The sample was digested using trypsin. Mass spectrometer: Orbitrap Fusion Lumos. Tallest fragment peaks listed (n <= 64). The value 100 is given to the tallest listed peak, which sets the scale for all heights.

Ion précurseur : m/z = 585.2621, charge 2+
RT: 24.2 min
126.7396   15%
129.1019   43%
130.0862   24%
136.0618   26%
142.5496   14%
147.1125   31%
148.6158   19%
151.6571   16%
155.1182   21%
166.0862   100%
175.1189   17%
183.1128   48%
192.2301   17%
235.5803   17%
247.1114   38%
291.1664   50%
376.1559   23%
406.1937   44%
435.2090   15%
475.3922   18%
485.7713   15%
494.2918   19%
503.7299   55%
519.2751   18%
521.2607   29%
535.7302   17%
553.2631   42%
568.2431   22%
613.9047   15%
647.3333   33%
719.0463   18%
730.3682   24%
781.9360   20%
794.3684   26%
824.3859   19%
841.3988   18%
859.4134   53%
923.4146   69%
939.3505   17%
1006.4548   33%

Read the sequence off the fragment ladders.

The precursor at m/z 585.2621, charge 2+, has a neutral mass of 1168.510 Da.

y series, reading in from the C-terminus, initial value water plus a proton (19.018):
y1 147.1125: +128.0947 = K
y3 291.1664: +144.0539 = a gap (could be G + S, in either order)
y4 406.1937: +115.0273 = D
y5 519.2751: +113.0814 = L/I
y6 647.3333: +128.0582 = Q
y7 794.3684: +147.0351 = M(+15.99)
y8 923.4146: +129.0462 = E
Last y ion to MH+: 246.10 = a gap (could be M(+15.99) + V, in either order)

b series (read from the N-terminus; start 1.007, a proton):
b2 247.1114: +246.1041 = a gap (could be M(+15.99) + V, in either order)
b3 376.1559: +129.0445 = E

Result: [gap 246.1041]EM[Oxidation]QLD[gap 144.0539]K, incomplete where a mass is shown. Any L could be I.

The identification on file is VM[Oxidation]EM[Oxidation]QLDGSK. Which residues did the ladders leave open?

Gap 246.1041 -> VM[Oxidation] (246.104)
Gap 144.0539 -> GS (144.053)
Total: 1168.510 Da calculated, 1168.510 Da from the precursor.

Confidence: very strong, 99%
Assignments:
y1	147.1125
y3	291.1664
y4	406.1937
y5	519.2751
y6	647.3333
y7	794.3684
y8	923.4146
y9++	535.7302
b2	247.1114
b3	376.1559
y1-H2O	129.1019
y1-NH3	130.0862
y7-CH4SO	730.3682
y8-CH4SO	859.4134
y9-CH4SO	1006.4548
y9-CH4SO++	503.7299
b2-CH4SO	183.1128
precursor-CH4SO++	553.2631